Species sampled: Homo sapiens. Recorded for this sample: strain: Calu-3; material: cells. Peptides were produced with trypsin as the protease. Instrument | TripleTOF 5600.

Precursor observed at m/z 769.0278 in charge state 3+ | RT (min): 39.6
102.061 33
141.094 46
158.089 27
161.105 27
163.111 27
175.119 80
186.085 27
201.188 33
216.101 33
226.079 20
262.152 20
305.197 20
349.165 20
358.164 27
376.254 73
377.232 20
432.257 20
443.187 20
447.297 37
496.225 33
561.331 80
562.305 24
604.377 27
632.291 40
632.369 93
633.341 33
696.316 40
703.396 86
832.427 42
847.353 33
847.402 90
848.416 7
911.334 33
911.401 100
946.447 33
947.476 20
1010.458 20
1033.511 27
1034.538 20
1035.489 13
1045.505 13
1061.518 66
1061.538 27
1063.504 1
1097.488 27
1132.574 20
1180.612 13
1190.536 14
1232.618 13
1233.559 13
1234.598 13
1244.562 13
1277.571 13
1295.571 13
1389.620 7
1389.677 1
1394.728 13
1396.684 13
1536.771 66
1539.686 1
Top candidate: (itraq8)-AANAAENDFSVSQAEM(ox)SSR
Assignment confidence: 0.99
Modifications: an iTRAQ 8-plex tag on the N-terminus and oxidation on M16
Elemental formula: C86[13C]7H149N28[15N]O37S
Theoretical neutral mass: 2304.0595 Da
Mass error: +0.9 ppm
Cleavages seen: 9 of 18
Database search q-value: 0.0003
Protein match: ATP-binding cassette sub-family F member 1 (ABCF1, Q8NE71)
Residues: 276-294
Protein's organism: Homo sapiens
Neutral mass: 2304.062 Da
Interpreted peaks: 632.369 = b4; 175.119 = y1; 561.331 = b3; 376.254 = b1; 1061.518 = b8; 496.225 = y4; 1097.488 = y10; 604.377 = a4; 262.152 = y2; 1010.458 = y9; 1244.562 = y11